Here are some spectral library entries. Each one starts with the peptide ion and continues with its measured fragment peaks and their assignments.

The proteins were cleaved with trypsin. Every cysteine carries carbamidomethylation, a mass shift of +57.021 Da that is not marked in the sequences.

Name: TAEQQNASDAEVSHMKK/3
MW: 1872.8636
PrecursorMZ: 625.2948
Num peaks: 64
129.066 13
129.102 20 y1-H2O
130.086 12 y1-NH3
145.097 100 a2
147.113 24 y1
173.092 83 b2
201.087 15 int. AE
212.103 9
225.042 8
239.094 18
240.097 47 int. EQ-H2O
243.109 8 int. QN
257.125 11 int. QQ
258.107 16 int. EQ
275.207 11 y2
295.103 9
302.134 18 b3
354.139 11
368.155 11
406.248 15 y3
425.176 8
465.247 11 y8 2+
522.764 8 y9 2+
543.307 14 y4
553.238 12
560.765 7
561.281 10
566.277 25 y10 2+
601.795 20 y11 2+
616.781 8
630.338 45 y5
650.302 11 y12-NH3 2+
658.816 31 y12 2+
690.333 7
705.329 10
705.826 11
713.837 19 y13-H2O 2+
714.334 43 y13-NH3 2+
722.846 22 y13 2+
729.409 26 y6
769.357 9
769.852 13
777.873 16 y14-H2O 2+
778.365 38 y14-NH3 2+
786.875 9 y14 2+
787.376 11 y14 2+ M+1
801.366 9
818.386 9
833.878 19
842.392 17 y15-H2O 2+
851.396 20 y15 2+
858.455 17 y7
886.910 7 y16 2+
903.382 11
929.491 26 y8
932.484 9
946.438 8
974.433 9
1044.516 22 y9
1047.493 16
1103.471 12
1131.543 37 y10
1202.582 16 y11
1316.617 15 y12
Confidence in the match: 99%

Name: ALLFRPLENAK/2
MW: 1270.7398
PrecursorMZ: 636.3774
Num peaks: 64
88.039 10
102.055 11 imm E
110.071 35
120.081 40 imm F
129.102 82 y1-H2O
130.086 58 y1-NH3
136.076 15
143.118 46
147.113 77 y1
157.133 100 a2
171.113 20
175.119 11
181.097 11
183.149 18 int. PL-CO
184.071 13
185.129 72 b2
187.071 12
191.117 5
199.108 5
200.139 5 y2-H2O
201.124 5 y2-NH3
211.144 21 int. PL
212.066 13
217.134 13
218.151 31 y2
229.093 16
238.118 5
244.214 5
256.202 19
298.211 21 b3
300.155 5
315.165 6 y3-NH3
332.193 19 y3
342.177 16
527.284 11
598.320 5
601.382 32 b5
671.369 18 y6
700.390 6
741.459 14
742.460 17
757.418 5
783.521 5
827.460 5 y7
846.450 5
857.482 6
870.487 5
940.563 35 b8
941.551 18
955.445 5
957.517 12 y8-NH3
958.524 17
974.548 24 y8
975.532 13
1027.605 5
1054.604 25 b9
1070.603 11 y9-NH3
1087.629 20 y9
1088.615 18
1097.644 21 a10
1125.625 17 b10
1126.641 18
1143.631 10
1268.715 6
Confidence in the match: 99%

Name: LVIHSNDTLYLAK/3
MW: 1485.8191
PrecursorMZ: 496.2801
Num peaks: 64
110.071 75 imm H
120.081 26
129.066 4
129.102 55 y1-H2O
130.086 34 y1-NH3
136.076 60 imm Y
143.118 7
147.113 57 y1
166.061 29
169.061 7
171.112 2
171.149 24
178.134 7
185.165 100 a2
186.087 11
187.144 32 int. TL-CO
199.108 4
199.145 2
200.139 12 y2-H2O
201.123 2 y2-NH3
213.160 22 b2
215.139 7 int. TL
218.150 55 y2
223.155 13 int. IH-CO
225.098 10 int. HS
234.123 15
234.144 4
249.159 18 int. LY-CO
251.150 41 int. IH
277.154 22 int. LY
309.181 18
312.155 2
331.233 28 y3
338.182 5 int. IHS
348.189 4 int. YLA
350.218 12 int. VIH
378.199 4 int. TLY
390.240 5 int. LYL
454.167 9 int. HSND
463.302 6 b4
494.297 40 y4
567.251 11
581.297 9 y10 2+
607.380 14 y5
650.287 8
666.318 6
668.305 8
694.299 4
708.433 9 y6
731.419 5
760.358 5
777.380 7
779.397 10 b7
781.391 7
816.508 4
823.454 4 y7
831.361 4
862.436 10 b8-H2O
880.445 9 b8
937.492 5 y8
944.440 6
1024.530 25 y9
1026.516 4
1161.570 4
Confidence in the match: 99%